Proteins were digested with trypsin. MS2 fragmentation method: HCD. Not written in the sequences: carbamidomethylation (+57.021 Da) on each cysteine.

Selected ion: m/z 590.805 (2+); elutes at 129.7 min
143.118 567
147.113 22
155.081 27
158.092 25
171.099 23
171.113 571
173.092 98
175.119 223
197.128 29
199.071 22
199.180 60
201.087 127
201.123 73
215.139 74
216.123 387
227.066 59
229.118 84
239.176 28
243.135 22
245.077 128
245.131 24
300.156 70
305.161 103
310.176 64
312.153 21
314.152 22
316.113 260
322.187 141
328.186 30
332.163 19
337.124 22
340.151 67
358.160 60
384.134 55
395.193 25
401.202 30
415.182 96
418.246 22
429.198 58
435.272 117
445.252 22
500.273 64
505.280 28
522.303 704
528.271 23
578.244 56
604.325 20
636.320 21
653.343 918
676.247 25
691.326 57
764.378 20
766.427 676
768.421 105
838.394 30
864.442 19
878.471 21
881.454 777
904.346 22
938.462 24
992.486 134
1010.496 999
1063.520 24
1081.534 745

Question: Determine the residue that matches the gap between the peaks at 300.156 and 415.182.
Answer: They sit 115.026 apart, and that matches aspartate (D) (residue mass 115.027).

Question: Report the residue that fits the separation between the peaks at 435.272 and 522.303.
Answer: Observed 87.031, residue mass 87.032, matched to serine (S).

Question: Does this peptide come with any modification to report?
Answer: No, none.

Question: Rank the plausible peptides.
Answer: VAEDLMSLFR (confidence 99%)

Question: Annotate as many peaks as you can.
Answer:
| m/z | ion |
|---|---|
| 143.118 | a_2 |
| 158.092 | y_1-NH3 |
| 171.113 | b_2 |
| 173.092 | int AE-CO |
| 175.119 | y_1 |
| 201.087 | int AE |
| 201.123 | int SL |
| 227.066 | int ED-H2O |
| 229.118 | int DL |
| 245.077 | int ED |
| 245.131 | int LM |
| 300.156 | b_3 |
| 305.161 | y_2-NH3 |
| 314.152 | int LMS-H2O |
| 316.113 | int AED |
| 322.187 | y_2 |
| 332.163 | int LMS |
| 340.151 | int EDL-H2O |
| 358.160 | int EDL |
| 415.182 | b_4 |
| 418.246 | y_3-NH3 |
| 429.198 | int AEDL |
| 435.272 | y_3 |
| 500.273 | a_5 |
| 505.280 | y_4-NH3 |
| 522.303 | y_4 |
| 528.271 | b_5 |
| 636.320 | y_5-NH3 |
| 653.343 | y_5 |
| 766.427 | y_6 |
| 881.454 | y_7 |
| 992.486 | y_8-H2O |
| 1010.496 | y_8 |
| 1063.520 | y_9-H2O |
| 1081.534 | y_9 |

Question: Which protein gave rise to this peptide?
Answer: DUF366 domain-containing protein (B9G79_08040, A0A1Z3N7S5, Bdellovibrio bacteriovorus), residues 163 to 172.

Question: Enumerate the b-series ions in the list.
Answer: b2, b3, b4 and b5.

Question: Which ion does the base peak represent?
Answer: The signal at m/z 1010.496 is annotated y_8: the last 8 residues (EDLMSLFR), charge 1+.